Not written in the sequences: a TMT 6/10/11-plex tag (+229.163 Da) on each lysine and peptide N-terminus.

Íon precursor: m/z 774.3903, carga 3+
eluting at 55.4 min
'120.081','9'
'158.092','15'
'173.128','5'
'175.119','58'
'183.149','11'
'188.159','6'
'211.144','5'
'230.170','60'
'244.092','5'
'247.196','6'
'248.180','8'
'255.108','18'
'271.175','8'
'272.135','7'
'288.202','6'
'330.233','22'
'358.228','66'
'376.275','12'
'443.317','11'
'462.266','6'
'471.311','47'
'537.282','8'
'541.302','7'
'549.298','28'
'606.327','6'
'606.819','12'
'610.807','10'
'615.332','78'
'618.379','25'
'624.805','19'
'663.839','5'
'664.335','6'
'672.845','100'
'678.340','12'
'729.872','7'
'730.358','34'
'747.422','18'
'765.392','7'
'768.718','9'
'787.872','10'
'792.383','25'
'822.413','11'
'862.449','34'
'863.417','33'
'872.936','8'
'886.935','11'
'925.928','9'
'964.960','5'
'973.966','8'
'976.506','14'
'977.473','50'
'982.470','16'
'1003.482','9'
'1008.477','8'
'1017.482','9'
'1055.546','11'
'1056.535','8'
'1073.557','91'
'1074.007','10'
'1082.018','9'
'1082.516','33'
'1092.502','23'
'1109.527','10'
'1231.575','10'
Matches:
1) QIFEDDDRPLANESSSLR 99%
Modifications: only the fixed ones
Theoretical neutral mass: 2320.1498 Da
Intensity explained: 88%
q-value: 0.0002
Protein match: GH18625p (Dmel\CG3342, Q9W3Z4)
Organism: Drosophila melanogaster
Observed mass: 2320.149 Da
Order taken from the database: none
Peak annotations: imm(F) (120.081) | y1-NH3+ (158.092) | y1+ (175.119) | int. PL-CO (183.149) | int. PL (211.144) | whole tag (230.170) | int. NE (244.092) | y2-NH3+ (271.175) | int. DR (272.135) | y2+ (288.202) | a1+ (330.233) | b1+ (358.228) | a2+ (443.317) | y4+ (462.266) | b2+ (471.311) | y10++ (537.282) | y5+ (549.298) | y11-H2O++ (606.327) | y11-NH3++ (606.819) | y11++ (615.332) | b3+ (618.379) | b8++ (624.805) | y12-H2O++ (663.839) | y12-H2O++ 13C (664.335) | y12++ (672.845) | y6+ (678.340) | b10++ (729.872) | y13++ (730.358) | b4+ (747.422) | b11++ (765.392) | prec-NH3+++ (768.718) | y14++ (787.872) | y7+ (792.383) | b12++ (822.413) | b5+ (862.449) | y8+ (863.417) | b13++ (886.935) | y16++ (925.928) | b15-H2O++ (964.960) | b15++ (973.966) | y9+ (976.506) | b6+ (977.473) | y17++ (982.470) | b16-H2O++ (1008.477) | b16++ (1017.482) | y10-H2O+ (1055.546) | y10-NH3+ (1056.535) | y10+ (1073.557) | b7+ (1092.502) | b8-NH3+ (1231.575)

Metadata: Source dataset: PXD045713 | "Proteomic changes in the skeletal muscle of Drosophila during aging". Sample source (organism): Drosophila melanogaster. Sample conditions: run type: fraction series; strain: w1118; material: thorax (skeletal muscle), male; mixed conditions: age 1 week and 8 weeks; fraction: 5. Enzyme: trypsin. How were the spectra acquired? On Orbitrap Fusion, using HCD.